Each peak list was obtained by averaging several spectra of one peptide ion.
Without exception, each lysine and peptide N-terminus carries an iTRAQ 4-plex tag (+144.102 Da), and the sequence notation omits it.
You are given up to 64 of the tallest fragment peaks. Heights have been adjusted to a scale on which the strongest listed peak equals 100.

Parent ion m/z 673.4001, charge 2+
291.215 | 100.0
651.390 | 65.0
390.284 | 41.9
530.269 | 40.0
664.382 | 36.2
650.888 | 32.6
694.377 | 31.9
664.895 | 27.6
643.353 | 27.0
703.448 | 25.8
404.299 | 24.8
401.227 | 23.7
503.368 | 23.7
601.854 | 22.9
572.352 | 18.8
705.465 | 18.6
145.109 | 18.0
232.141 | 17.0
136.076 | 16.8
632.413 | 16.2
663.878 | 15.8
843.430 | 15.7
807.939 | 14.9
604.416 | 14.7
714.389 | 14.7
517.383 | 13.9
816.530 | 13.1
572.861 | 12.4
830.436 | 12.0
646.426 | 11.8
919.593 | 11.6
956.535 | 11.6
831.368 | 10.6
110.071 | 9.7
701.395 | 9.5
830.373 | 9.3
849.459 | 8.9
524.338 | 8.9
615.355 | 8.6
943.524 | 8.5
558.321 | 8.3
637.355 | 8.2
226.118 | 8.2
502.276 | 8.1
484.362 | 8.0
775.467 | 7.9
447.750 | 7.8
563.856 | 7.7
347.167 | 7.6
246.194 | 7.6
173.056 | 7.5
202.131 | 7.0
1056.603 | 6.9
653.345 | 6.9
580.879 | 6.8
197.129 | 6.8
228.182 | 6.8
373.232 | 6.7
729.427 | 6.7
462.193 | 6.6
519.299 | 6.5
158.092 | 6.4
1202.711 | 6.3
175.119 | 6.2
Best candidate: GAQELAELVK - high
Modified residues: only the fixed ones
Matched peaks: 145.109 (tag ion), 202.131 (b1), 291.215 (y1), 373.232 (a3), 390.284 (y2), 401.227 (b3), 502.276 (a4), 503.368 (y3), 530.269 (b4), 615.355 (a5), 632.413 (y4), 643.353 (b5), 703.448 (y5), 714.389 (b6), 816.530 (y6), 843.430 (b7), 1056.603 (y8-17)

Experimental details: The sample originates from Plasmodium falciparum. Ions fragmented via HCD.